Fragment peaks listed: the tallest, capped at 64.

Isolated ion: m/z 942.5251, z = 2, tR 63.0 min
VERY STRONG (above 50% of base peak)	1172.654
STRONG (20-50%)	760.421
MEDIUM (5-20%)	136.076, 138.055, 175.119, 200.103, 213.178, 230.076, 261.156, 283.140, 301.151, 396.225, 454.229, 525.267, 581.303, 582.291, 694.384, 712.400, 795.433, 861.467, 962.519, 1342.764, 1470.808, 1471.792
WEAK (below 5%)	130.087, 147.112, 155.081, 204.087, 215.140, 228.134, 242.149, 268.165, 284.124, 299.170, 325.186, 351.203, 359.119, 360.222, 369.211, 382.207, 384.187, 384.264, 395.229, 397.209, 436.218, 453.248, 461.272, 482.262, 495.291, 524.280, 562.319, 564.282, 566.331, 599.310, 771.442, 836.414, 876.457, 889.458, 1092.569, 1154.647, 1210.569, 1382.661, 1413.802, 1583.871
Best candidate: QATLGAGLPITTPTTTVNK
Probability: 0.99
Alternative assignments: none
Modifications: none
Formula: C82H142N22O28
Precursor error: -0.4 ppm
Explained intensity: 71%
Bond coverage: 15 of 18
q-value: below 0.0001
Protein match: acetyl-CoA C-acetyltransferase (DPMN_055698, A0A9D4CQF0)
Position in protein: 95-113
Species: Dreissena polymorpha
Stretches of unproven order: Q1-A2, P9-I10, P13-T14
Explained peaks:
130.09 → y1-NH3
147.11 → y1
200.10 → b2
215.14 → internal TL
242.15 → internal LGA
261.16 → y2
268.17 → internal GLP
283.14 → b3-H2O
284.12 → b3-NH3
299.17 → internal LGAG
301.15 → b3
360.22 → y3
396.23 → b4-H2O
397.21 → b4-NH3
453.25 → b5-H2O
454.23 → b5-NH3
461.27 → y4
524.28 → b6-H2O
525.27 → b6-NH3
562.32 → y5
581.30 → b7-H2O
582.29 → b7-NH3
599.31 → b7
694.38 → b8-H2O
712.40 → b8
760.42 → y7
861.47 → y8
962.52 → y9
1154.65 → y11-H2O
1172.65 → y11
1342.76 → y13
1413.80 → y14
1470.81 → y15

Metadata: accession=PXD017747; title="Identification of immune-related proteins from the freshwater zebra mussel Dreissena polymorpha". The biological source of the sample is Dreissena polymorpha. Proteolysis was carried out with trypsin. Note that the instrument was Q Exactive HF.